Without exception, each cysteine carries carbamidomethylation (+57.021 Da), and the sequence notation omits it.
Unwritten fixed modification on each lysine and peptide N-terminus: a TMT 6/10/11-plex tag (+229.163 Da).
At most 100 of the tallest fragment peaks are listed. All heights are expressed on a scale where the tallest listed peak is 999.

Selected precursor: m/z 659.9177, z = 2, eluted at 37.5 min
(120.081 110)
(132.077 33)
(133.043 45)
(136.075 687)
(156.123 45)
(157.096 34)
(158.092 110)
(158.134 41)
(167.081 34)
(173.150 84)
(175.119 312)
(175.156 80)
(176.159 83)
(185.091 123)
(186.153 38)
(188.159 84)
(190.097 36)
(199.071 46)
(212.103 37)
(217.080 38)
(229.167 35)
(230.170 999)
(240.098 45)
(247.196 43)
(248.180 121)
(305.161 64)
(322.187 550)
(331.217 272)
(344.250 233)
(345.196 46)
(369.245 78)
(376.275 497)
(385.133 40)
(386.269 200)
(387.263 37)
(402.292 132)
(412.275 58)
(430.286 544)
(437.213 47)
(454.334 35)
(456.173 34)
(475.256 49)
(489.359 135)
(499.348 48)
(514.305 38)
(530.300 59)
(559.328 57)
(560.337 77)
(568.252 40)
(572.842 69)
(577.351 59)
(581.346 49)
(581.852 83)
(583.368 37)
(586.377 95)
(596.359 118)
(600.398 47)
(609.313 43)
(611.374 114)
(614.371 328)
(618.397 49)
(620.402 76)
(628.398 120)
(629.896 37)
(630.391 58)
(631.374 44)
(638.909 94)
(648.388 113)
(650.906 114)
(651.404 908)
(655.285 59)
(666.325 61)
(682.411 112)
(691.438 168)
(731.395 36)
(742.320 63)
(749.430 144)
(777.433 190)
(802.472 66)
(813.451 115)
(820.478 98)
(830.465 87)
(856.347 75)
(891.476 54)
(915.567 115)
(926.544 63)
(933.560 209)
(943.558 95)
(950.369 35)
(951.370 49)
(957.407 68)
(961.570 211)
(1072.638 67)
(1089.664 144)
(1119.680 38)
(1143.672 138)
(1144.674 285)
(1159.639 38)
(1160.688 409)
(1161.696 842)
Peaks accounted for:
- 376.275: y1
- 489.359: y2
- 620.402: y3
- 691.438: y4
- 820.478: y5
- 933.560: y6
- 386.269: b1
- 499.348: b2
- 628.398: b3
- 830.465: b5
- 943.558: b6
- 802.472: y5-H2O
- 611.374: b3-NH3
- 682.411: b4-NH3
- 813.451: b5-NH3
- 926.544: b6-NH3
- 600.398: a3
- 915.567: a6
- 650.906: p-H2O++
- 651.404: p-NH3++
- 230.170: whole tag
Sequence: RLEAMLK
Match probability: 99%
Molecular formula: C53[13C]8H109N13[15N]2O14S
Monoisotopic mass: 1317.8208 Da
Precursor mass error: +0.0 ppm
Share of listed intensity explained: 32%
Bonds covered: 6 of 6
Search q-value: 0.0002
Taxon: Homo sapiens
Measured neutral mass: 1317.821 Da
Residues whose order the peaks leave open: none

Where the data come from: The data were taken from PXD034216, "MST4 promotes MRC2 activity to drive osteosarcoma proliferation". The sample is from Homo sapiens. Experimental condition: strain: SaOS-2; material: osteosarcoma cells; tmt mix: MST4 overexpression and empty vector control, three replicates each. The protease used was trypsin. Mass spectrometer Orbitrap Fusion, fragmentation HCD.